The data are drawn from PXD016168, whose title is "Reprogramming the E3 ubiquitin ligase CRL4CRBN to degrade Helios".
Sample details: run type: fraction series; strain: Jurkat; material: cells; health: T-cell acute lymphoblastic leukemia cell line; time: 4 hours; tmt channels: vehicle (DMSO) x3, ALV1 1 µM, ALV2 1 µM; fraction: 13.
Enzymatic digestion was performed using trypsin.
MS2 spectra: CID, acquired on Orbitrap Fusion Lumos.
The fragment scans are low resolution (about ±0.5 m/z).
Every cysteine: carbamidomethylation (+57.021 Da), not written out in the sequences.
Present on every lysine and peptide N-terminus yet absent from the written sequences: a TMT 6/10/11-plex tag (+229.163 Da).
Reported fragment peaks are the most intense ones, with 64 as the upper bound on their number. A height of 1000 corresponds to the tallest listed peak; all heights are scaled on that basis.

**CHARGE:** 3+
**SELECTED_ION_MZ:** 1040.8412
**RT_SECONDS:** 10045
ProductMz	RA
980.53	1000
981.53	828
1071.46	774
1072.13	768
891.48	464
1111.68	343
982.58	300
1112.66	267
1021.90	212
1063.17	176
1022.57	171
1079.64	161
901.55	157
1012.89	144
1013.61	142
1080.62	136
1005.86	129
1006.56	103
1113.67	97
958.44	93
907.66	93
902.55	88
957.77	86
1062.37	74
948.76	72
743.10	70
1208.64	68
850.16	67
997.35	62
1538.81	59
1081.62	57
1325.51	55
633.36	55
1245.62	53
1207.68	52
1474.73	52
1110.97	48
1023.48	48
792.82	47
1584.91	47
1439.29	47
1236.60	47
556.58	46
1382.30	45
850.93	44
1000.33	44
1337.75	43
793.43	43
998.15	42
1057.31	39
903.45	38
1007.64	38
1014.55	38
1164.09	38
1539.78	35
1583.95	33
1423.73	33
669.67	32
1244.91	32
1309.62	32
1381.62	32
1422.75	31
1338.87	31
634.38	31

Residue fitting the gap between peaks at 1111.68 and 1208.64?
The spacing of 96.96 matches proline (P), whose residue mass is 97.05.

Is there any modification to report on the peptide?
No.

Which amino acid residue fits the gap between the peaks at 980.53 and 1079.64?
It works out to 99.11, which fits valine (V) (residue mass 99.07).

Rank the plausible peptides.
- HSSSCLPLPEFVDNTQVPSYCLNAR | confident

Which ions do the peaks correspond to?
{"980.53": "y8", "1071.46": "b17++", "1111.68": "b8", "1112.66": "b8 isotope", "1021.90": "b16++", "1079.64": "y9", "901.55": "b6", "1080.62": "y9 isotope", "1005.86": "y17++", "902.55": "b6 isotope", "957.77": "b15++", "743.10": "b11++", "1208.64": "b9", "850.16": "b13++", "633.36": "y5", "1207.68": "y10", "1337.75": "b10", "1583.95": "b12", "1423.73": "y12 isotope", "1244.91": "b20++", "1422.75": "y12", "1338.87": "b10 isotope"}